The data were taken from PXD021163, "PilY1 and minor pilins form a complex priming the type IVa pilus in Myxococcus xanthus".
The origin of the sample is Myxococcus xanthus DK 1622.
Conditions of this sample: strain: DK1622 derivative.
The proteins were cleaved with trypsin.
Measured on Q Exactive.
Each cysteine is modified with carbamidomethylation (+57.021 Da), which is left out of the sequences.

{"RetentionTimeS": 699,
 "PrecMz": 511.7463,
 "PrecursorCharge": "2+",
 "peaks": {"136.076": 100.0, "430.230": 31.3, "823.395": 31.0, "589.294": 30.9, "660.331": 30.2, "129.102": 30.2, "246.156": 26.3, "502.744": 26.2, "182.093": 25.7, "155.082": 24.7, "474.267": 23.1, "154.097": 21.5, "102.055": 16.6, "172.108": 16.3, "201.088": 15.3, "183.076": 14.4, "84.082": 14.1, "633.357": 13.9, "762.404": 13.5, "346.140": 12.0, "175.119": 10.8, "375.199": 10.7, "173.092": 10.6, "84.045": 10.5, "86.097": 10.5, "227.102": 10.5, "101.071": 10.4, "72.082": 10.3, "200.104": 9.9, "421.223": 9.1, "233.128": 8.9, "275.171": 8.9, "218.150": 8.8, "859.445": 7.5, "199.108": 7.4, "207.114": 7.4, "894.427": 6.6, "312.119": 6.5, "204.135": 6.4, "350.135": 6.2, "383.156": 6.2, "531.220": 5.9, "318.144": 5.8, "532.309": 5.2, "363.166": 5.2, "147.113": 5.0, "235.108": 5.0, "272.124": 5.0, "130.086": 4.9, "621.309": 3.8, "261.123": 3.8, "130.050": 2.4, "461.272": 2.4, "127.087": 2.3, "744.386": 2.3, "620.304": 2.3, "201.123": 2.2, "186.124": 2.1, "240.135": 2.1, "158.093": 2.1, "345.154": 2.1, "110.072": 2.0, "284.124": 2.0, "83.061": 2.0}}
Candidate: QAYADVEAR (confidence 99%)
Theoretical neutral mass: 1021.4829 Da
Error: -4.7 ppm
Explained intensity: 62%
Organism: Myxococcus xanthus
Order not fixed by the main ion series: none
Explained peaks: imm V = 72.082; imm E-18 = 84.045; a1 = 101.071; imm E = 102.055; imm Y = 136.076; y1-17 = 158.093; a2 = 172.108; EA-28 internal = 173.092; y1 = 175.119; b2-18 = 182.093; b2-17 = 183.076; b2 = 200.104; EA internal = 201.088; AY-28 internal = 207.114; AY internal = 235.108; y2 = 246.156; b3-18 = 345.154; b3-17 = 346.140; YAD internal = 350.135; b3 = 363.166; y3 = 375.199; y4 = 474.267; p-18^2+ = 502.744; b5-18 = 531.220; y5 = 589.294; y6 = 660.331; y7 = 823.395; y8 = 894.427
Probable second peptide in the scan: YPETASVAGK, 2+, precursor 511.76. Ions: y1 = 147.113; y2 = 204.135; b2 = 261.123; y3 = 275.171; y5 = 461.272; y6 = 532.309; y7 = 633.357; y8 = 762.404